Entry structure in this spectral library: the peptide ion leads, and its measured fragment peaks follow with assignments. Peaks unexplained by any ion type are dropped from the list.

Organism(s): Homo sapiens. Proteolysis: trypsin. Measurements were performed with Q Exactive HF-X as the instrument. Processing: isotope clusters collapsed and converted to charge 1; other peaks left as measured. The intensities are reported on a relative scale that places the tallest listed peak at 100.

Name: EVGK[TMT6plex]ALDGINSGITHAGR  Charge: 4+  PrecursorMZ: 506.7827
- {912.465, 39.0} y9
- {895.439, 9.0} y9-NH3
- {798.422, 22.0} y8
- {714.435, 8.4} b5
- {711.390, 20.9} y7
- {696.426, 13.2} b5-H2O
- {654.369, 8.0} y6
- {625.388, 22.4} b4-H2O
- {599.408, 3.7} internal-GK[TMT6plex]AL
- {541.284, 38.1} y5
- {486.323, 13.5} internal-GK[TMT6plex]A
- {440.236, 12.8} y4
- {303.177, 12.9} y3
- {286.140, 6.7} b3
- {285.156, 4.9} internal-GIN
- {268.129, 8.4} b3-H2O
- {232.141, 9.5} y2
- {230.170, 100.0} whole tag
- {229.118, 7.1} b2
- {211.108, 26.5} b2-H2O
- {201.123, 34.6} a2
- {175.119, 34.2} y1
- {158.092, 7.5} y1-NH3
- {112.087, 5.3} immonium R-NH3
- {110.071, 30.3} immonium H
- {102.055, 11.1} a1
Probability correct: 99%

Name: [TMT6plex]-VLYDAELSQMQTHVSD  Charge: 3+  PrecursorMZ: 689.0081
- {1102.602, 2.6} b8-H2O
- {1033.582, 2.4} b7
- {1032.445, 2.1} y9
- {920.494, 70.1} b6
- {892.499, 15.7} a6
- {817.353, 3.2} y7
- {791.451, 47.7} b5
- {763.457, 4.2} a5
- {720.414, 100.0} b4
- {668.299, 2.7} y6-H2O
- {605.387, 16.7} b3
- {558.255, 4.5} y5
- {498.214, 6.0} internal-MQTH
- {457.205, 9.2} y4
- {442.323, 34.4} b2
- {414.328, 2.4} a2
- {367.173, 3.6} internal-QTH
- {349.163, 2.1} internal-QTH-H2O
- {338.183, 10.4} internal-THV
- {329.239, 31.5} b1
- {301.244, 14.8} a1
- {279.098, 2.9} internal-YD
- {260.106, 3.7} internal-QM
- {239.114, 15.1} internal-TH
- {237.135, 13.2} internal-HV
- {230.170, 61.9} whole tag
- {221.104, 2.7} internal-TH-H2O
- {221.077, 7.0} y2
- {216.098, 10.3} internal-SQ
- {211.119, 4.9} internal-TH-CO
- {209.140, 8.0} internal-HV-CO
- {201.124, 5.7} internal-LS
- {201.087, 5.2} internal-AE
- {198.088, 2.2} internal-SQ-H2O
- {187.108, 1.9} internal-VS
- {183.113, 2.1} internal-LS-H2O
- {136.076, 11.9} immonium Y
- {134.045, 3.5} y1
- {110.071, 32.3} immonium H
- {104.053, 4.1} immonium M
- {102.055, 19.7} immonium E
- {101.071, 8.3} immonium Q
Probability correct: 99%

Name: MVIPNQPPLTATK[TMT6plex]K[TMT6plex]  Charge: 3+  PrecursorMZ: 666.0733
- {1424.887, 6.3} y9-NH3
- {1313.857, 60.4} y8
- {1216.804, 47.5} y7
- {1119.750, 8.3} y6
- {1006.667, 15.8} y5
- {990.540, 3.5} b9
- {905.619, 8.1} y4
- {376.276, 12.7} y1
- {231.116, 20.2} b2
- {230.170, 100.0} whole tag
- {203.121, 30.1} a2
- {101.071, 6.0} immonium Q
Probability correct: 99%

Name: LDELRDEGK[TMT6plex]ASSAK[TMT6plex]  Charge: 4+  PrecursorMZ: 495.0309
- {1864.020, 100.0} y13
- {1846.003, 10.8} y13-H2O
- {1748.991, 48.1} y12
- {1730.980, 12.9} y12-H2O
- {1619.948, 38.0} y11
- {1601.938, 2.8} y11-H2O
- {1506.865, 4.9} y10
- {1489.839, 5.7} y10-NH3
- {1356.734, 3.4} b10
- {1350.762, 14.0} y9
- {1328.738, 4.6} a10
- {1285.696, 5.9} b9
- {1257.699, 3.8} a9
- {1235.737, 6.8} y8
- {1217.727, 2.5} y8-H2O
- {1106.694, 12.4} y7
- {1049.673, 2.0} y6
- {692.415, 5.1} y5
- {621.377, 8.7} y4
- {615.367, 3.0} internal-EGK[TMT6plex]A
- {534.345, 14.9} y3
- {514.262, 4.3} internal-DELR
- {486.321, 1.5} internal-GK[TMT6plex]A
- {447.313, 14.7} y2
- {415.286, 1.3} internal-GK[TMT6plex]
- {376.276, 24.1} y1
- {358.161, 2.1} b3
- {245.077, 6.9} internal-DE
- {230.170, 23.5} whole tag
- {229.118, 8.7} b2
- {217.082, 2.8} internal-DE-CO
- {201.123, 11.3} a2
- {159.076, 1.4} internal-AS
- {112.087, 1.9} immonium R-NH3
- {102.055, 2.1} immonium E
Probability correct: 99%

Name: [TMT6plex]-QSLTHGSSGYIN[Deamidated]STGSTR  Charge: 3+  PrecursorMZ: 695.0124
- {1287.581, 23.4} y13
- {1247.622, 11.2} b10
- {1230.556, 10.6} y12
- {1229.613, 4.0} b10-H2O
- {1219.628, 35.5} a10
- {1143.527, 12.6} y11
- {1084.559, 24.5} b9
- {1066.548, 37.4} b9-H2O
- {1056.497, 12.4} y10
- {1027.539, 7.6} b8
- {1009.525, 15.7} b8-H2O
- {999.473, 5.0} y9
- {940.506, 23.4} b7
- {922.495, 9.6} b7-H2O
- {912.511, 11.6} a7
- {853.473, 39.3} b6
- {836.411, 20.9} y8
- {825.480, 2.4} a6
- {796.451, 31.1} b5
- {778.441, 11.0} b5-H2O
- {768.456, 14.4} a5
- {723.327, 60.1} y7
- {706.301, 4.7} y7-NH3
- {659.393, 66.0} b4
- {641.383, 19.7} b4-H2O
- {608.300, 74.8} y6
- {590.287, 3.1} y6-H2O
- {558.345, 28.5} b3
- {530.351, 5.8} a3
- {521.267, 8.6} y5
- {445.261, 15.8} b2
- {420.220, 3.1} y4
- {417.265, 2.6} a2
- {358.230, 7.7} b1
- {330.233, 3.0} a1
- {276.167, 2.9} y2
- {259.140, 3.1} y2-NH3
- {239.114, 4.2} internal-TH
- {230.170, 21.2} whole tag
- {201.123, 2.2} internal-SL
- {195.088, 9.0} internal-HG
- {189.087, 2.0} internal-ST
- {175.119, 30.4} y1
- {173.129, 6.8} internal-SL-CO
- {171.077, 3.3} internal-ST-H2O
- {167.093, 3.5} internal-HG-CO
- {158.092, 4.6} y1-NH3
- {157.109, 2.2} y1-H2O
- {145.061, 3.4} internal-GS
- {136.076, 9.1} immonium Y
- {112.087, 2.9} immonium R-NH3
- {110.071, 100.0} immonium H
Probability correct: 99%

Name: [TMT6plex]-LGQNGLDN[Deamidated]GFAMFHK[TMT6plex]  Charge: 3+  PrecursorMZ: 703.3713
- {1099.558, 9.8} b9
- {1042.540, 2.9} b8
- {927.512, 7.5} b7
- {862.482, 2.7} y5
- {812.479, 3.6} b6
- {791.447, 2.2} y4
- {784.487, 1.9} a6
- {699.399, 10.9} b5
- {660.404, 3.4} y3
- {642.378, 2.2} b4
- {528.334, 4.9} b3
- {513.335, 27.4} y2
- {400.276, 4.9} b2
- {376.276, 63.7} y1
- {343.254, 23.6} b1
- {315.260, 15.3} a1
- {230.170, 100.0} whole tag
- {120.081, 27.4} immonium F
- {110.071, 23.1} immonium H
- {104.053, 3.0} immonium M
- {101.071, 3.1} immonium Q
Probability correct: 99%